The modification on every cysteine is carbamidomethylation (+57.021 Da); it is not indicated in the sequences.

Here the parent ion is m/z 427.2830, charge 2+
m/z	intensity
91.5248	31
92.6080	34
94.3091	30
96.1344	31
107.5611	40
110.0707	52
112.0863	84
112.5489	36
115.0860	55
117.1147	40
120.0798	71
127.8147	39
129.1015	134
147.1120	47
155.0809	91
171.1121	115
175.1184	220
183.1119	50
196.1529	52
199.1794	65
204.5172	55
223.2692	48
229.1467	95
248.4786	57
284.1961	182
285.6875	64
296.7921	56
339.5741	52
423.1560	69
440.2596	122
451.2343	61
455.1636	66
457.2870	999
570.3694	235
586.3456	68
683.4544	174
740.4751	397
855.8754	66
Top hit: IGIIPGKR
Confidence in the match: 0.99
Modified residues: none
Explained intensity: 66%
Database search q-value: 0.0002
Protein match: DUF1254 domain-containing protein (Fjoh_4218, A5FC47)
Position in protein: 266-273
Precursor neutral mass: 852.551 Da
Residues the ladder does not order: P5-K7
What each peak is: 112.0863 is imm R-NH3 | 155.0809 is PG internal | 171.1121 is b2 | 175.1184 is y1 | 229.1467 is y4++ | 284.1961 is b3 | 285.6875 is y5++ | 440.2596 is y4-NH3 | 457.2870 is y4 | 570.3694 is y5 | 683.4544 is y6 | 740.4751 is y7

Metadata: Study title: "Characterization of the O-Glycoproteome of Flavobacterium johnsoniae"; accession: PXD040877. Organism: Flavobacterium johnsoniae UW101. Cells fractionated into membrane, soluble and culture fluid; SDS-PAGE, 12 gel bands excised, in-gel trypsin digestion; label-free LC-MS/MS on Orbitrap Fusion Lumos. Sample conditions: strain: UW101; extract: SDS-PAGE gel bands, trypsin digest. Proteins were subjected to digestion with trypsin. Instrument used: Orbitrap Fusion Lumos.